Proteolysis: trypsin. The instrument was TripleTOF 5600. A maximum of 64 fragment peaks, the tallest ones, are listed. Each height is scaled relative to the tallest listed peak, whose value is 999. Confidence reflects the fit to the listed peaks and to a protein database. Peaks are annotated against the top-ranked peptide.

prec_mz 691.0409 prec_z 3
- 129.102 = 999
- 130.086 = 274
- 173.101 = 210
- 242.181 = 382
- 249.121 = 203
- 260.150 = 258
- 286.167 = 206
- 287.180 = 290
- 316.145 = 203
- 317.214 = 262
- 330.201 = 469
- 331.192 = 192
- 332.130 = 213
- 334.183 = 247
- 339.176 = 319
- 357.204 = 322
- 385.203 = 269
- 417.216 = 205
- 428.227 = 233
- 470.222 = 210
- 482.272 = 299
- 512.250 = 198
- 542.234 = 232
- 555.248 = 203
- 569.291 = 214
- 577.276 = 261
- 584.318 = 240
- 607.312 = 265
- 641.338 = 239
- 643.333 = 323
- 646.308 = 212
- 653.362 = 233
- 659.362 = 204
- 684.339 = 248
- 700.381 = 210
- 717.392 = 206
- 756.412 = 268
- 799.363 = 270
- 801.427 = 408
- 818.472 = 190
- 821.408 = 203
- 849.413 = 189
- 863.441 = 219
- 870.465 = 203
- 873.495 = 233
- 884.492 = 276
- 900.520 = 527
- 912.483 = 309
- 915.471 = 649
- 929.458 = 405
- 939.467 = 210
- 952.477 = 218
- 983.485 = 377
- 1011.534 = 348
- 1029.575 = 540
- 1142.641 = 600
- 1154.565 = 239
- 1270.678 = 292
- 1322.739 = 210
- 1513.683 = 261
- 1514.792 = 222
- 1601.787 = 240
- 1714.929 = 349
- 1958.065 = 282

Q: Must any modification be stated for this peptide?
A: The answer is no.

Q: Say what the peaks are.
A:
ion	m/z
y3 +VAK	317.21
y6^2 +RGE	330.20
y8 +QL	900.52
y9 +E	1029.58
y10 +I	1142.64
y12^2 +EQ	700.38
y13 +D	1514.79
y14 +S	1601.79
y15 +L	1714.93
y16^2 +D	915.47
b8	929.46
y1-18	129.10
y1-17	130.09
b10-17	1154.57

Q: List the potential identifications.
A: IKDLSDEQIEQLRGEVAK [secure, 99%]

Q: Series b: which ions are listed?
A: b8.